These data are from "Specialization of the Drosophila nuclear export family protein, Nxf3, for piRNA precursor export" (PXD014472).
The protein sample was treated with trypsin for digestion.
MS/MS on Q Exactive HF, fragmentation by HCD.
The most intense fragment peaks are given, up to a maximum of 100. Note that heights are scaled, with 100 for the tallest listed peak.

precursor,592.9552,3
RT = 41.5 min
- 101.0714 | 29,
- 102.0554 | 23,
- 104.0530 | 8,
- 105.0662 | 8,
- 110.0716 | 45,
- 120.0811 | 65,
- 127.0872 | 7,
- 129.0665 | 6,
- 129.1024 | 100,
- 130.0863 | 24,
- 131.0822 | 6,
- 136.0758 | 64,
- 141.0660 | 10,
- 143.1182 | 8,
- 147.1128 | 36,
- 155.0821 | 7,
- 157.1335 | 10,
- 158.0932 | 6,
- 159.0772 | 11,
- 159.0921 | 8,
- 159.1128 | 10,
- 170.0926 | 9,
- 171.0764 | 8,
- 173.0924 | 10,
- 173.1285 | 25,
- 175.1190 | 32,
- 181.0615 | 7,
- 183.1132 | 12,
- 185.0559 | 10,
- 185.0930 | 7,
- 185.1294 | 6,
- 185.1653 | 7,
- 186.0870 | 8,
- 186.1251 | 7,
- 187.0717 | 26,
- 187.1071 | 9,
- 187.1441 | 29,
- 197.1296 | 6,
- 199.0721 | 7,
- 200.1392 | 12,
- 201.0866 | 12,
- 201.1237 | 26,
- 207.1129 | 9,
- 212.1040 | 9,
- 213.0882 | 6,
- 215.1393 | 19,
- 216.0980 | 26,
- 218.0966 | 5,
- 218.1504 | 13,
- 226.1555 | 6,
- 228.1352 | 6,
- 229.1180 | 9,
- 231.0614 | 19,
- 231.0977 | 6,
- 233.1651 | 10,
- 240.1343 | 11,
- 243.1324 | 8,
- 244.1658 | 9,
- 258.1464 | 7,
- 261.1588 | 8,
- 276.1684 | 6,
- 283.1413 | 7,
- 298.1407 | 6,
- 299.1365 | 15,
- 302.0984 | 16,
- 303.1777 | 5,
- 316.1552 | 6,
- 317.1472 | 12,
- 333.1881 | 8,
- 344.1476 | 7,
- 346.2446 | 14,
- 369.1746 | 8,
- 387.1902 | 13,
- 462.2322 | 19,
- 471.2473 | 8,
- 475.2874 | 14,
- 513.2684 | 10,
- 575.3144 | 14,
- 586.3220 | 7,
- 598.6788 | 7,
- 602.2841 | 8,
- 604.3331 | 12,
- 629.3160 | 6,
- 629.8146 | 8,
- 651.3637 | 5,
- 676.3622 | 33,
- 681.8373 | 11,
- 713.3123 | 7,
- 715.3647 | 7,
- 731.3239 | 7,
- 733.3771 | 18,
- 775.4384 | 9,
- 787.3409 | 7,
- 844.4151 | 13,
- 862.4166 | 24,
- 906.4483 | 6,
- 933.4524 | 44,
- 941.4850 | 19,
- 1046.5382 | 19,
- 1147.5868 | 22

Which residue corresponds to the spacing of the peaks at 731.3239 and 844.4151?
A gap of 113.0912 fits leucine or isoleucine (L/I), residue mass 113.0841.

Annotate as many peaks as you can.
101.0714 (Q immonium); 102.0554 (E immonium); 129.1024 (y1-18); 130.0863 (y1-17); 147.1128 (y1); 159.0772 (a2); 187.0717 (b2); 200.1392 (y2-18); 201.1237 (y2-17); 218.1504 (y2); 299.1365 (internal SQT-18); 302.0984 (b3); 317.1472 (internal SQT); 344.1476 (internal N(+0.98)DL); 346.2446 (y3); 369.1746 (internal EEK-18); 387.1902 (internal EEK); 475.2874 (y4); 586.3220 (y5-18); 604.3331 (y5); 629.3160 (y11-18^2); 629.8146 (y11-17^2); 681.8373 (y12^2); 713.3123 (b7-18); 715.3647 (y6-18); 731.3239 (b7); 733.3771 (y6); 844.4151 (b8); 862.4166 (y7); 933.4524 (y8); 1046.5382 (y9); 1147.5868 (y10)

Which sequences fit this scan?
AN(+0.98)DLSQTLAEEEEKAK
P(correct): 98%

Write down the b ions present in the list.
b2, b3, b7 and b8.

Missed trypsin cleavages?
1 in total, after K14.

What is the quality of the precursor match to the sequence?
Theoretical m/z 592.9548; mass error +0.7 ppm.